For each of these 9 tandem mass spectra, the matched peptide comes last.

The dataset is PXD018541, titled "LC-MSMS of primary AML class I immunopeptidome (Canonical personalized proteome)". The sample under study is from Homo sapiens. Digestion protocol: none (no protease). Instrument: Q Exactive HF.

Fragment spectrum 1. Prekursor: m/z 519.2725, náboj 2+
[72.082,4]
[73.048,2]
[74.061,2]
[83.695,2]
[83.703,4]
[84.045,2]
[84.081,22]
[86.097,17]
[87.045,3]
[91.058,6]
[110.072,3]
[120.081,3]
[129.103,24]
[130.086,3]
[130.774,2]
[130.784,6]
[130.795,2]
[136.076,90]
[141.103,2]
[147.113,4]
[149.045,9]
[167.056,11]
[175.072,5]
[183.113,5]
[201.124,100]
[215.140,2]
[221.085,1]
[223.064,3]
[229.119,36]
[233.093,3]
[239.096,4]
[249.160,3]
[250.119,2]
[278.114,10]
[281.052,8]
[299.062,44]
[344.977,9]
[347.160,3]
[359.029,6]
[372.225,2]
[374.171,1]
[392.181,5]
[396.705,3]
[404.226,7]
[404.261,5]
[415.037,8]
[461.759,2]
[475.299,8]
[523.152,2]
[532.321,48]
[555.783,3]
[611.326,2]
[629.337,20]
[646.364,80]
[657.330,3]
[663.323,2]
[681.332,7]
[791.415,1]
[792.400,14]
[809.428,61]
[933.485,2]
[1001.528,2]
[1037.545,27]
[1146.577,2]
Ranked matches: {"DLYNGATRK": "99%"}
Mods: none
Chemical formula: C44H72N14O15
Backbone bonds with an ion: 7 of 8
Neutral mass: 1036.530 Da
Stretches of unproven order: T7-R8
Ion assignments: 74.06 [Imm-T], 84.08 [Imm-K-NH3], 86.10 [Imm-L/I], 129.10 [y1-H2O], 130.09 [y1-NH3], 136.08 [Imm-Y], 147.11 [y1], 201.12 [a2], 229.12 [b2], 250.12 [int YN-CO], 278.11 [int YN], 374.17 [b3-H2O], 392.18 [b3], 396.71 [y7-NH3++], 404.26 [y3], 461.76 [y8++], 475.30 [y4], 532.32 [y5], 629.34 [y6-NH3], 646.36 [y6], 791.42 [y7-H2O], 792.40 [y7-NH3], 809.43 [y7], 1037.55 [p]

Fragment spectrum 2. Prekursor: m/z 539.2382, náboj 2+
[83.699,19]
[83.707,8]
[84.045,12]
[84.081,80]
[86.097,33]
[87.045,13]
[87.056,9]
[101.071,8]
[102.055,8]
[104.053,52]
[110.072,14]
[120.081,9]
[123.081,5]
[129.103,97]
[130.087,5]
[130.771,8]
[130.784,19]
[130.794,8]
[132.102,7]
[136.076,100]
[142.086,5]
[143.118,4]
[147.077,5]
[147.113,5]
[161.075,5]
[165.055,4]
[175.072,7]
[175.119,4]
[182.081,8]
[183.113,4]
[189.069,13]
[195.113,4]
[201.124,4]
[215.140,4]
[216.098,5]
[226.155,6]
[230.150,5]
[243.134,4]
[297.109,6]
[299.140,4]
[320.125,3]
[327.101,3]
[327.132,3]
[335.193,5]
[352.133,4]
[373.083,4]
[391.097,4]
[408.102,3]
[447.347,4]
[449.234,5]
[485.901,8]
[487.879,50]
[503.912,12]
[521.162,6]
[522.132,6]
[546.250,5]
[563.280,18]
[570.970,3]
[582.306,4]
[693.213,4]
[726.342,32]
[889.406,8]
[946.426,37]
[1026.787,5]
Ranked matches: {"MGYYNNSTK": "99%"}
Mods: none
Chemical formula: C46H68N12O16S
Backbone bonds with an ion: 7 of 8
Neutral mass: 1076.462 Da
Stretches of unproven order: S7-T8
Ion assignments: 84.08 [Imm-K-NH3], 87.06 [Imm-N], 104.05 [Imm-M], 129.10 [y1-H2O], 130.09 [y1-NH3], 136.08 [Imm-Y], 147.11 [y1], 161.08 [a2], 189.07 [b2], 230.15 [y2-H2O], 335.19 [y3], 352.13 [b3], 449.23 [y4], 546.25 [y5-NH3], 563.28 [y5], 726.34 [y6], 889.41 [y7], 946.43 [y8]

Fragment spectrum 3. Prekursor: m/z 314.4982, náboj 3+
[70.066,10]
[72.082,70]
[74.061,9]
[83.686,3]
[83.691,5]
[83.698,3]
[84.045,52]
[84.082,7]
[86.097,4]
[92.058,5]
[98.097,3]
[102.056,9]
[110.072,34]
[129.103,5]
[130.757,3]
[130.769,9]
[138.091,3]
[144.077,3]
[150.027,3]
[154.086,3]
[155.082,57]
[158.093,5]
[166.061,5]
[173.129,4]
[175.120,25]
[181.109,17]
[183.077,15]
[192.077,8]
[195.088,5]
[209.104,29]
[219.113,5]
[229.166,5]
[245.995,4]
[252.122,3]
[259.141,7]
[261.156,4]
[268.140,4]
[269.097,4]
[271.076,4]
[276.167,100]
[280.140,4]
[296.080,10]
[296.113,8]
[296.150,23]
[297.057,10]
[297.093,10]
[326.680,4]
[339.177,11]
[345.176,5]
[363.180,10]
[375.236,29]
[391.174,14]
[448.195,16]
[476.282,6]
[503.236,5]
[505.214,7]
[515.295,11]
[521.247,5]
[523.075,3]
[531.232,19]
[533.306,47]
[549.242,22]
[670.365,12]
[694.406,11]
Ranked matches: {"EAAHGTVTR": "99%"}
Mods: none
Chemical formula: C38H64N14O14
Backbone bonds with an ion: 6 of 8
Neutral mass: 940.473 Da
Stretches of unproven order: E1-A3
Ion assignments: 72.08 [Imm-V], 74.06 [Imm-T], 84.05 [Imm-E-H2O], 102.06 [a1], 110.07 [Imm-H], 158.09 [y1-NH3], 175.12 [y1], 181.11 [int AH-CO], 183.08 [b2-H2O], 195.09 [int HG], 209.10 [int AH], 259.14 [y2-NH3], 276.17 [y2], 280.14 [int AAH], 326.68 [y6-H2O++], 375.24 [y3], 391.17 [b4-H2O], 448.20 [b5-H2O], 476.28 [y4], 515.30 [y5-H2O], 533.31 [y5], 549.24 [b6-H2O], 670.37 [y6]

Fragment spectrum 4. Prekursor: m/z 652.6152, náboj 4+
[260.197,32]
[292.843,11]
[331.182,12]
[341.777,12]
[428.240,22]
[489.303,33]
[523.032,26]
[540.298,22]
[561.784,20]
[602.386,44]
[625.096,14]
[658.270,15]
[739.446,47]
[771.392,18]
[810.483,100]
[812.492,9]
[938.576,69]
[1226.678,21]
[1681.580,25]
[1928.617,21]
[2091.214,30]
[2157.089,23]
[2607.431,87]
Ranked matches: {"RRDQKWHDKQYKKAHLGTALK": "90%"}
Mods: none
Chemical formula: C116H187N39O30
Backbone bonds with an ion: 9 of 20
Neutral mass: 2606.432 Da
Stretches of unproven order: R1-D3, Q4-D8, K9-Y11, G17-A19, L20-K21
Ion assignments: 260.20 [y2], 428.24 [b3], 489.30 [y5], 561.78 [b8++], 602.39 [y6], 739.45 [y7], 771.39 [b11++], 810.48 [y8], 938.58 [y9], 2607.43 [p]

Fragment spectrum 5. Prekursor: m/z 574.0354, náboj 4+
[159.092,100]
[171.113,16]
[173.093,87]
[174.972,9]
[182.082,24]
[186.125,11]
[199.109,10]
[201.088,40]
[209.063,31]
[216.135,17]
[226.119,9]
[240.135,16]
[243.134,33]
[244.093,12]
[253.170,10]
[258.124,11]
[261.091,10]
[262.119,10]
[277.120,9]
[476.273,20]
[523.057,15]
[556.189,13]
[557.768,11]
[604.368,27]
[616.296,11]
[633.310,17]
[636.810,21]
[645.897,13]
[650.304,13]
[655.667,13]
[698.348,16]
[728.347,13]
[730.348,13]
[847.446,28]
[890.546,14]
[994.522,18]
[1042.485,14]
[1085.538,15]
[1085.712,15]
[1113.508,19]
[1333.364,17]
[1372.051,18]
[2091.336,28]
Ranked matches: {"AEQNRKDAEAWFNEKSKEL": "99%"}
Mods: none
Chemical formula: C99H153N29O34
Backbone bonds with an ion: 9 of 18
Neutral mass: 2292.112 Da
Stretches of unproven order: A1-E2, N4-K6, D7-E9, N13-E14, S16-L19
Ion assignments: 159.09 [Imm-W], 173.09 [a2], 201.09 [b2], 216.14 [int KS], 243.13 [b6+++], 244.09 [int NE], 258.12 [int AW], 262.12 [int FN], 476.27 [y4], 604.37 [y5], 650.30 [b11++], 655.67 [y16+++], 698.35 [y17+++], 847.45 [y7], 994.52 [y8], 1042.49 [b9], 1085.54 [a10], 1113.51 [b10]

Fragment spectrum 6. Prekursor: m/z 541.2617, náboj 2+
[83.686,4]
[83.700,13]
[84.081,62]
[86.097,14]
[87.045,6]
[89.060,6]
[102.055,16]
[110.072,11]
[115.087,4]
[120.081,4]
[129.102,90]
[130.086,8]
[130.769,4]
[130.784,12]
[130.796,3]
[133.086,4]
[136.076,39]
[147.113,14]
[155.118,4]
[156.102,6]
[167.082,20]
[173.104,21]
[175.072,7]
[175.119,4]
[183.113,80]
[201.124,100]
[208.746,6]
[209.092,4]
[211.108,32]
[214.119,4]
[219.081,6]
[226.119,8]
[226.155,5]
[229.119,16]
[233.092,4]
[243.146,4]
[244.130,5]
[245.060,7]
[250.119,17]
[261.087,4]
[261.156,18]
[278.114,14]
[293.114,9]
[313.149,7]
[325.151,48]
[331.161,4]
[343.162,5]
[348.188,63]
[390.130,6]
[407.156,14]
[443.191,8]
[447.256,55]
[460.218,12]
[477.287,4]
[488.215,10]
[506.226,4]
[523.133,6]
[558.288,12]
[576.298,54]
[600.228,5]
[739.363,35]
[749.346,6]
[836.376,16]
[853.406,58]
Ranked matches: {"EVNYEVSNK": "99%"}
Mods: none
Chemical formula: C46H72N12O18
Backbone bonds with an ion: 7 of 8
Neutral mass: 1080.509 Da
Stretches of unproven order: E1-V2
Ion assignments: 84.08 [Imm-K-NH3], 102.06 [a1], 129.10 [y1-H2O], 130.09 [y1-NH3], 136.08 [Imm-Y], 147.11 [y1], 201.12 [a2], 211.11 [b2-H2O], 214.12 [int VN], 229.12 [b2], 243.15 [y2-H2O], 244.13 [y2-NH3], 250.12 [int NY-CO], 261.16 [y2], 278.11 [int NY], 293.11 [int YE], 325.15 [b3-H2O], 331.16 [y3-NH3], 343.16 [b3], 348.19 [y3], 407.16 [int NYE], 447.26 [y4], 488.22 [b4-H2O], 506.23 [b4], 558.29 [y5-H2O], 576.30 [y5], 739.36 [y6], 836.38 [y7-NH3], 853.41 [y7]

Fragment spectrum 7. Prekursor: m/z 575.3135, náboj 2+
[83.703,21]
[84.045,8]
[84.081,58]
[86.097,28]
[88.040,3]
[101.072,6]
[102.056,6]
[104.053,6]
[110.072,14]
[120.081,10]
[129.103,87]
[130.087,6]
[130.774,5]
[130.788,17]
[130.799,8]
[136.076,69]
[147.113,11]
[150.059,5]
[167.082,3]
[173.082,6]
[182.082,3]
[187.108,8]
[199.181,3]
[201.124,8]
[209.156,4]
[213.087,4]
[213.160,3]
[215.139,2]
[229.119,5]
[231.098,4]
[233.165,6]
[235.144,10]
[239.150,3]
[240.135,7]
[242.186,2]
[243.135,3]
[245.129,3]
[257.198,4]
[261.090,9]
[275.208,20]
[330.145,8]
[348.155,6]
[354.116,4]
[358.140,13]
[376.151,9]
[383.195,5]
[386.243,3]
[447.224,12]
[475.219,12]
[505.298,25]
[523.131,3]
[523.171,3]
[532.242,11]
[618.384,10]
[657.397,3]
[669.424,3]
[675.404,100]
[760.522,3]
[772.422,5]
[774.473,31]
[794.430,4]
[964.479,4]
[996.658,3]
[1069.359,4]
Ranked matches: {"[-17.0265]-QTYVGITEKK": "99%"}
Mods: cyclisation to pyroglutamate on the N-terminus
Chemical formula: C52H84N12O17
Backbone bonds with an ion: 7 of 9
Neutral mass: 1148.612 Da
Stretches of unproven order: Q1-T2, T7-E8
Ion assignments: 84.05 [a1], 84.08 [Imm-K-NH3], 86.10 [Imm-L/I], 101.07 [Imm-Q], 102.06 [Imm-E], 129.10 [y1-H2O], 130.09 [y1-NH3], 136.08 [Imm-Y], 147.11 [y1], 213.09 [b2], 215.14 [int IT], 231.10 [int TE], 257.20 [y2-H2O], 275.21 [y2], 348.16 [a3], 358.14 [b3-H2O], 376.15 [b3], 386.24 [y3-H2O], 447.22 [a4], 475.22 [b4], 505.30 [y4], 532.24 [b5], 618.38 [y5], 657.40 [y6-H2O], 675.40 [y6], 774.47 [y7]

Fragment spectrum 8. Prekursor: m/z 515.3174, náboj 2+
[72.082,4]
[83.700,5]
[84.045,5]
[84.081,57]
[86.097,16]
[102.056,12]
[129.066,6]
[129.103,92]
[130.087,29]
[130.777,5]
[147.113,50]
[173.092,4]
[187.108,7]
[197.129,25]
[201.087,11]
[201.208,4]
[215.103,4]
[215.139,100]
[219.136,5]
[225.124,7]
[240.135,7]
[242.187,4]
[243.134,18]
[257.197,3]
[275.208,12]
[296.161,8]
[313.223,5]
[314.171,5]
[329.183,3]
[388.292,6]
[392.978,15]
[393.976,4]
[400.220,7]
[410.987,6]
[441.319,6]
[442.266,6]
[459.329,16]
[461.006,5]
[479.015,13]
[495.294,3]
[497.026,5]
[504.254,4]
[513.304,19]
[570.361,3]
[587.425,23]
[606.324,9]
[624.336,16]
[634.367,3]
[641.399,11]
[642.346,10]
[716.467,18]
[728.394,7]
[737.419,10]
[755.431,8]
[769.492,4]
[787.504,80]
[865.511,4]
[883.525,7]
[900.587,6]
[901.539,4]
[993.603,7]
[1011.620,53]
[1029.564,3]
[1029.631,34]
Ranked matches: {"EIAEKALKK": "99%"}
Mods: none
Chemical formula: C46H84N12O14
Backbone bonds with an ion: 8 of 8
Neutral mass: 1028.620 Da
Stretches of unproven order: none
Ion assignments: 84.05 [Imm-E-H2O], 84.08 [Imm-K-NH3], 86.10 [Imm-L/I], 102.06 [a1], 129.10 [y1-H2O], 130.09 [y1-NH3], 147.11 [y1], 173.09 [int AE-CO], 201.09 [int AE], 215.14 [a2], 225.12 [b2-H2O], 242.19 [int LK], 243.13 [b2], 257.20 [y2-H2O], 275.21 [y2], 296.16 [b3-H2O], 313.22 [int KAL], 314.17 [b3], 329.18 [int AEK], 388.29 [y3], 400.22 [int AEKA], 441.32 [y4-H2O], 442.27 [b8++], 459.33 [y4], 587.43 [y5], 624.34 [b6-H2O], 642.35 [b6], 716.47 [y6], 737.42 [b7-H2O], 755.43 [b7], 769.49 [y7-H2O], 787.50 [y7], 865.51 [b8-H2O], 883.53 [b8], 900.59 [y8], 1029.63 [p]

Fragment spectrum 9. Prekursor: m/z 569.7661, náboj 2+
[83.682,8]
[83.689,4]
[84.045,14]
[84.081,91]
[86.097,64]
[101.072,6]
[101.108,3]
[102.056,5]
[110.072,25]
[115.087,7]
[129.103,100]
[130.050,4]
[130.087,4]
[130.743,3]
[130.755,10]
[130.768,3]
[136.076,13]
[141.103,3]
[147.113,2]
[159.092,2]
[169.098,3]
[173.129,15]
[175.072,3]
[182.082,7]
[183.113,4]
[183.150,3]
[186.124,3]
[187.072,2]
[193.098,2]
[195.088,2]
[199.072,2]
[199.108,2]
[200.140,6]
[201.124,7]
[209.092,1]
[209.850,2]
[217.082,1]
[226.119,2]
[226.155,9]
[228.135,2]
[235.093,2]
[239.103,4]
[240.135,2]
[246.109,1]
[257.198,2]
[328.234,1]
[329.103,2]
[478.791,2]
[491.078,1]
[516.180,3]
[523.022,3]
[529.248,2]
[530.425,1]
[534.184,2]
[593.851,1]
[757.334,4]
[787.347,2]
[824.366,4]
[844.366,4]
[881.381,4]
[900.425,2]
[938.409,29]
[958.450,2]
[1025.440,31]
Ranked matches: {"ISGGGSRGGGGGGY": "90%"}
Mods: none
Chemical formula: C45H71N17O18
Backbone bonds with an ion: 6 of 13
Neutral mass: 1137.518 Da
Stretches of unproven order: G5-G12
Ion assignments: 86.10 [Imm-L/I], 136.08 [Imm-Y], 173.13 [a2], 182.08 [y1], 183.11 [b2-H2O], 201.12 [b2], 239.10 [y2], 240.14 [b3-H2O], 824.37 [y10], 881.38 [y11], 900.43 [b12], 938.41 [y12], 1025.44 [y13]